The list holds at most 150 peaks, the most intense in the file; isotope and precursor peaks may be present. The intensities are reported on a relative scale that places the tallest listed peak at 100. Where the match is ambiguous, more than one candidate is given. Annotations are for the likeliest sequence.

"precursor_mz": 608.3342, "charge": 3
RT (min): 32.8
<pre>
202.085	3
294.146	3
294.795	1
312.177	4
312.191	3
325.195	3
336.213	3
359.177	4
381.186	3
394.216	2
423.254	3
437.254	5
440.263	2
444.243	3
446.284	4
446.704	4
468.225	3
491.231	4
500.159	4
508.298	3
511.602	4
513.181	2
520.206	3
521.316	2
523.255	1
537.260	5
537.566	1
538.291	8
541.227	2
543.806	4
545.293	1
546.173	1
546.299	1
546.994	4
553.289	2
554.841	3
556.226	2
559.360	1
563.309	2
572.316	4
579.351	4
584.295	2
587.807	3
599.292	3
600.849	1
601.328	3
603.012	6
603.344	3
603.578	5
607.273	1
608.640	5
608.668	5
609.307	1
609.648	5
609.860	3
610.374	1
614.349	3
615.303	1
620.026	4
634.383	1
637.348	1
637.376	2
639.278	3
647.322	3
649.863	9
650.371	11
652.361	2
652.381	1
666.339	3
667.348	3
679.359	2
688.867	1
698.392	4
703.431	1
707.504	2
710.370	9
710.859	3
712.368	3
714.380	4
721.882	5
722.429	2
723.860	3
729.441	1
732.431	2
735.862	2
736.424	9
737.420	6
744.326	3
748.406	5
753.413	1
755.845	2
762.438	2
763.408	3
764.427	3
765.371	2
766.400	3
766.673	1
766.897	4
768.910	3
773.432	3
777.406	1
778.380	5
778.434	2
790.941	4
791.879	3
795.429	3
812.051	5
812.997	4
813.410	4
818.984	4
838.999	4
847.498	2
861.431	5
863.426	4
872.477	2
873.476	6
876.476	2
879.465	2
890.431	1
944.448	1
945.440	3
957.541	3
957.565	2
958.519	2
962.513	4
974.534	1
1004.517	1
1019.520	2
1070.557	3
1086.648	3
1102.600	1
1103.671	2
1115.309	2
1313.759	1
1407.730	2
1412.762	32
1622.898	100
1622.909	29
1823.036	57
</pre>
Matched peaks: 312.177 y2, 637.348 y5, 736.424 y6, 873.476 y7, 974.534 y8, 1102.600 y9, 601.328 y10^2+, 649.863 y11^2+, 1412.762 y12, 763.408 y13^2+, 1622.898 y14, 703.431 b7-18, 1070.557 b10-17, 437.254 int THVV, 521.316 int PINPV
Peptide call: SIPINPVQTHVVPEHR (prob. 99%)
Mods: none | Theoretical neutral mass: 1821.9850 Da | Error: -2.3 ppm | Backbone bonds with an ion: 11 of 15 | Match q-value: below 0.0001 | Neutral mass: 1821.981 Da | Order taken from the database: S1-I2, V12-E14, H15-R16

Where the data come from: The sample analysed here came from Arabidopsis thaliana. The digestion used trypsin. The instrument in this experiment was timsTOF Pro; ions were fragmented by CID.